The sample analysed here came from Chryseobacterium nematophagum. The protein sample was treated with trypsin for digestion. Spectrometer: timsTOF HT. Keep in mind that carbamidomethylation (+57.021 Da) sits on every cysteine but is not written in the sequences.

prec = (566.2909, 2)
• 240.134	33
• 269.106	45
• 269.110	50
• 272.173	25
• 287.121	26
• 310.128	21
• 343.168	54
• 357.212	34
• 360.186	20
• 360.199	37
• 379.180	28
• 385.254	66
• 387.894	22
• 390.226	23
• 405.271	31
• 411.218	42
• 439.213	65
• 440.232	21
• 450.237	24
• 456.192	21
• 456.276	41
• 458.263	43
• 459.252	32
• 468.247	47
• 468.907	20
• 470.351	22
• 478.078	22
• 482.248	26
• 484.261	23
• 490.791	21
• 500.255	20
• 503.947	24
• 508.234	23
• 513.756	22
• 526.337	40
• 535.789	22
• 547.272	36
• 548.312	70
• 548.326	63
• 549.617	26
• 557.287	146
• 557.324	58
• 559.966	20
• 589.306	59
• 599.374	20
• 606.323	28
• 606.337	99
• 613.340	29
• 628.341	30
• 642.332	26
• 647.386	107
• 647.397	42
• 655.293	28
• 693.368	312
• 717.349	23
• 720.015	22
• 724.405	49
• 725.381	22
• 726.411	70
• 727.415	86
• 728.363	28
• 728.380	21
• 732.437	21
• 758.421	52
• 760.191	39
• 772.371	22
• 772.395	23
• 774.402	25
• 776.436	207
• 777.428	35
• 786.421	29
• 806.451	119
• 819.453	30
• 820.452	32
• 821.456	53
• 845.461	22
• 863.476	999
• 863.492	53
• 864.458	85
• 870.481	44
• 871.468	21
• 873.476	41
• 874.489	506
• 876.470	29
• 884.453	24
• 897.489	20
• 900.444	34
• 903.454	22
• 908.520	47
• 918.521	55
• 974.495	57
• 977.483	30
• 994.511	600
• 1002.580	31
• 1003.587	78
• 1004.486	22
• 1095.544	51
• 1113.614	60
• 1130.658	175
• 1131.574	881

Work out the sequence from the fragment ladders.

The precursor m/z of 566.2909 at charge 2+ translates to a neutral mass of 1130.567 Da.

y series, read from the C-terminus, beginning at water plus a proton (19.018):
y? 360.199: +341.181 = a stretch that the mass alone does not identify
y? 606.337: +246.138 = maybe F + V; order not shown
y? 693.368: +87.031 = S
y? 806.451: +113.083 = L/I
y? 863.476: +57.025 = G
y? 994.511: +131.035 = M
MH+ minus the last y ion: 137.06 = H

Starting from a proton (1.007), the b series reads from the N-terminus:
b2 269.106: +268.099 = maybe H + M; order not shown
b4 439.213: +170.107 = maybe A + V, or G + L/I; order not shown
b? 772.371: +333.158 = maybe F + W; order not shown
b? 900.444: +128.073 = Q
From the last b ion to the whole peptide (MH+, less water): 213.12 = maybe G + R, or N + V; order not shown

Sequence with mass gaps: HMGLS[246.138 Da]Q[213.12 Da]. L = Leu or Ile.

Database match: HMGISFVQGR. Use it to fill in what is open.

FV weighs 246.137, for the gap of 246.138.
GR weighs 213.123, for the gap of 213.12.
Total: 1130.565 Da calculated, 1130.567 Da from the precursor.

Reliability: almost certain, 99%
Peaks accounted for:
b2 269.106
y3-17 343.168
y3 360.199
a4 411.218
b4 439.213
b5-18 508.234
parent-18^2 557.287
y5-17 589.306
y5 606.337
b6-18 655.293
y6 693.368
b7 772.371
y7 806.451
y8-18 845.461
y8 863.476
b8 900.444
y9-17 977.483
y9 994.511
parent 1131.574